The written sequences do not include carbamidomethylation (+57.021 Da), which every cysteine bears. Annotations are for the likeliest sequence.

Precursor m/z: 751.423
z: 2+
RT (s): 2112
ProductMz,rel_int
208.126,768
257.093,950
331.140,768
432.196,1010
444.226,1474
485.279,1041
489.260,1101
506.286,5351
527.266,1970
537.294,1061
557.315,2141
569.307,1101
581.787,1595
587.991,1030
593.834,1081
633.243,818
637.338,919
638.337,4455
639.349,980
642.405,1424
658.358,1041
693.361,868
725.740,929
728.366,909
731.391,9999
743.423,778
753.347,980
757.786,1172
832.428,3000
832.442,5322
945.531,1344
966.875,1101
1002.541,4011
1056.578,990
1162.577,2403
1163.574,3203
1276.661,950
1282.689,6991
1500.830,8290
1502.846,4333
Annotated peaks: int. IICG 444.226, y4-NH3 489.260, y4 506.286, b5 557.315, y10++ 581.787, y11++ 638.337, y6 731.391, y7 832.442, y8 945.531, y9 1002.541, y10 1162.577, y10 isotope 1163.574
Sequences that fit:
#1 IIICGITPQPPHR (99%)
Modified residues: only the fixed ones
Calculated mass: 1500.8235 Da
Share of listed intensity explained: 47%
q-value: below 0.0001
Order not fixed by the main ion series: P8-Q9, P10-R13

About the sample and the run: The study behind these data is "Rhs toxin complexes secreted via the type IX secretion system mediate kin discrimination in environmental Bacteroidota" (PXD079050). The sample was taken from Chryseobacterium nematophagum. Sample details: material: culture supernatant (secreted proteins); time: overnight culture; extract: TCA precipitation. The proteins had been digested by trypsin. What were the spectra measured on? timsTOF HT.